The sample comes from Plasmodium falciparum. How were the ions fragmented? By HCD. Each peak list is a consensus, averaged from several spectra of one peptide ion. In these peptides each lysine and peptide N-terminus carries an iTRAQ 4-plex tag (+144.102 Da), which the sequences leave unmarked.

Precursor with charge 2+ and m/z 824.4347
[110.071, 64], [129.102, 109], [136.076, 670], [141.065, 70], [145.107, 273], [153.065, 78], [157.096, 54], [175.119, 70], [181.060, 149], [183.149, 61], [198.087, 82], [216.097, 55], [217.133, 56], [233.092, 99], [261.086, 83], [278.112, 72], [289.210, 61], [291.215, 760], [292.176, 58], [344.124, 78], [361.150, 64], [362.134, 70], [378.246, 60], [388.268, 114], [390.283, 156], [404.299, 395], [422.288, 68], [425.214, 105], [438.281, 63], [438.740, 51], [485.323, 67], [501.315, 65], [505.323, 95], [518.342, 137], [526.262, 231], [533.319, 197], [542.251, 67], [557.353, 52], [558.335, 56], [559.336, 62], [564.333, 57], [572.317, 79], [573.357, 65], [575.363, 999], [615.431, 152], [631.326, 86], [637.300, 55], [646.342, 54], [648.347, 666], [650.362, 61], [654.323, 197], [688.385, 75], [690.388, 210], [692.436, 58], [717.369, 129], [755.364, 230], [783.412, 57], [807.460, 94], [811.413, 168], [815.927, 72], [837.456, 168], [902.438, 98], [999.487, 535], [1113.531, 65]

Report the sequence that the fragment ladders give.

The precursor is at m/z 824.4347, its charge is 2+, and its neutral mass is 1646.855 Da.

y series read C-terminus first; origin at water plus a proton (19.018):
y1 291.215: +272.197 = K(+144.10)
y2 404.299: +113.084 = L/I
y3 518.342: +114.043 = N
y4 575.363: +57.021 = G
y5 690.388: +115.025 = D
y6 837.456: +147.068 = F
How far from the last y ion to MH+? 810.41 = a gap (residues unknown)

Here is the b series, read from the N-terminus and starting from a proton (1.007):
b1 292.176: +291.169 = F with the terminal +144.10
b3 533.319: +241.143 = possibly L/I + Q (order not shown)
b4 648.347: +115.028 = D
b5 811.413: +163.066 = Y

The steps fix F<241.143>DYFDGNLK, where a mass stands for residues that they leave open. L stands for leucine or isoleucine, which have the same mass.

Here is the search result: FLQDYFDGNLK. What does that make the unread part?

Gap 241.143 -> LQ (241.143)
The peptide's calculated mass is 1646.855 Da.

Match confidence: 99%
Peak identities: 136.076: imm Y, 145.107: whole tag, 291.215: y1, 292.176: b1, 404.299: y2, 501.315: y3-NH3, 505.323: a3, 518.342: y3, 533.319: b3, 557.353: y4-H2O, 558.335: y4-NH3, 575.363: y4, 631.326: b4-NH3, 648.347: b4, 690.388: y5, 783.412: a5, 811.413: b5, 815.927: precursor-NH3^2, 837.456: y6